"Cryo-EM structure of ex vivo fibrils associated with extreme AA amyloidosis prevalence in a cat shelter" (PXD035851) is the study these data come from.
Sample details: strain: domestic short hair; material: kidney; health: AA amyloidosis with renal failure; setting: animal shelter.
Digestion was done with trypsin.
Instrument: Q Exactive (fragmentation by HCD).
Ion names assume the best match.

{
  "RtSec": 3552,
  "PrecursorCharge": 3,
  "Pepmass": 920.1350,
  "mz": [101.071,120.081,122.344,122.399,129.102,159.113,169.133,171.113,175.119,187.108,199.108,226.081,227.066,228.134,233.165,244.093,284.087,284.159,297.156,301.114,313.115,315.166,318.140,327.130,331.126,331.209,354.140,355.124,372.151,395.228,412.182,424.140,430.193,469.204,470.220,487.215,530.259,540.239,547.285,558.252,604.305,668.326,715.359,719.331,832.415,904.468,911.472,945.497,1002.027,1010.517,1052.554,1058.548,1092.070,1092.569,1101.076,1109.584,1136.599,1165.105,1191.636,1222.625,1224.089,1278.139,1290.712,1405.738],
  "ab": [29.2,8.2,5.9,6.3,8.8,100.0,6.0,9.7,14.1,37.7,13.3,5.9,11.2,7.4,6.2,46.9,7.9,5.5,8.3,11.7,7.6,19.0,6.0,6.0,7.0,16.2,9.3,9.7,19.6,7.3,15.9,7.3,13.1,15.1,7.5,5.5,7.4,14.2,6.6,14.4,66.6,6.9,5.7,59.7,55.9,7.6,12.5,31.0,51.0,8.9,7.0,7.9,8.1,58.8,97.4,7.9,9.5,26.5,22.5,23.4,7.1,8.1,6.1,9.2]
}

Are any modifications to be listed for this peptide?
None to report.

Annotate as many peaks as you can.
y1+ +R (175.119), y3+ +GV (331.209), y5+ +SE (547.285), y6+ +G (604.305), y7+ +D (719.331), y8+ +I (832.415), y9+ +L (945.497), y10+ +F (1092.569), y11+ +V (1191.636), y12+ +V (1290.712), y13+ +D (1405.738), y19++ (1002.027), y20++ +T (1052.554), y21++ +P (1101.076), y22++ +A (1136.599), y23++ +G (1165.105), y24++ +D (1222.625), b2+ +SV (187.108), b3+ +Q (315.166), b4+ +D (430.193), b5+ +G (487.215), b6+ +A (558.252), y5-NH3+ (530.259), y21-H2O++ (1092.070), y25-NH3++ (1278.139), b3-H2O+ (297.156), b4-H2O+ (412.182), b5-H2O+ (469.204), b6-H2O+ (540.239), b14-H2O++ (668.326), a2+ (159.113), int. PT-CO (171.113), int. PT (199.108), int. VQ (228.134), int. QD (244.093), int. PVS (284.159), int. QDG (301.114), int. GSEG (331.126), int. QDGA (372.151), int. PTPV (395.228), imm(Q) (101.071), imm(F) (120.081)

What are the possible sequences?
SVQDGAPTPVSGEKDVVFLIDGSEGVR
Match confidence: confident, 99%

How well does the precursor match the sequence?
The mass error is +0.4 ppm, as the calculated m/z is 920.1346.

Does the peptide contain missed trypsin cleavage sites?
1 skipped, after K14.